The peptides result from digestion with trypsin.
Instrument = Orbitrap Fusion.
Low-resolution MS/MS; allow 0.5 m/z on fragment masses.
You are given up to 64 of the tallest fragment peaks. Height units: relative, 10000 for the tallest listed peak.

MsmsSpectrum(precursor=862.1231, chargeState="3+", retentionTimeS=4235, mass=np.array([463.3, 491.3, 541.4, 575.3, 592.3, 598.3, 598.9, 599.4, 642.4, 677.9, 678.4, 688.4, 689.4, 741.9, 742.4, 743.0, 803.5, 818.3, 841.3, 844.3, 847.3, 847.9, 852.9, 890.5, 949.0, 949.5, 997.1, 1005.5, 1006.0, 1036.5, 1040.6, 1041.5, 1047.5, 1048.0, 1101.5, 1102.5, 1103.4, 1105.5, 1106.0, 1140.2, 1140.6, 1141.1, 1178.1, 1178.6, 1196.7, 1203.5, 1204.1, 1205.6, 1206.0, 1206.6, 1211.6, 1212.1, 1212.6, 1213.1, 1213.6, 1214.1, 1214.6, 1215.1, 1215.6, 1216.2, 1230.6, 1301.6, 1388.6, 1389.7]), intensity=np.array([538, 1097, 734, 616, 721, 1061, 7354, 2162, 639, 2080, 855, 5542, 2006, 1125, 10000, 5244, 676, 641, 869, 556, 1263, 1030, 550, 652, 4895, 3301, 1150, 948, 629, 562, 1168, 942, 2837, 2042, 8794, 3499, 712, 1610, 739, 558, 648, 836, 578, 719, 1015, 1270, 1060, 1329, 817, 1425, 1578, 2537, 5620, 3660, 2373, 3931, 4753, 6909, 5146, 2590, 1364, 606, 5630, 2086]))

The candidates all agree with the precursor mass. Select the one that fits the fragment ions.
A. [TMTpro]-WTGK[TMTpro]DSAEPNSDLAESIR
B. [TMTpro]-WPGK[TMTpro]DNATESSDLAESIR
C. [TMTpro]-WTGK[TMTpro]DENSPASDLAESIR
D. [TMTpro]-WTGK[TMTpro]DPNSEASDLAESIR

A fits best.

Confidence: confident
Fragment annotation:
- 463.3: a1
- 491.3: b1
- 541.4: b4++
- 575.3: y5
- 592.3: b2
- 598.9: b5++
- 677.9: b7++
- 688.4: y6
- 689.4: y6 iso1
- 742.4: b8++
- 803.5: y7
- 847.9: b10++
- 890.5: y8
- 949.0: b12++
- 1005.5: b13++
- 1047.5: y17++
- 1101.5: y10
- 1102.5: y10 iso1
- 1105.5: b15++
- 1140.2: b16-H2O++
- 1178.6: b5-H2O
- 1196.7: b5
- 1205.6: b17++
- 1230.6: y11
- 1301.6: y12
- 1388.6: y13
- 1389.7: y13 iso1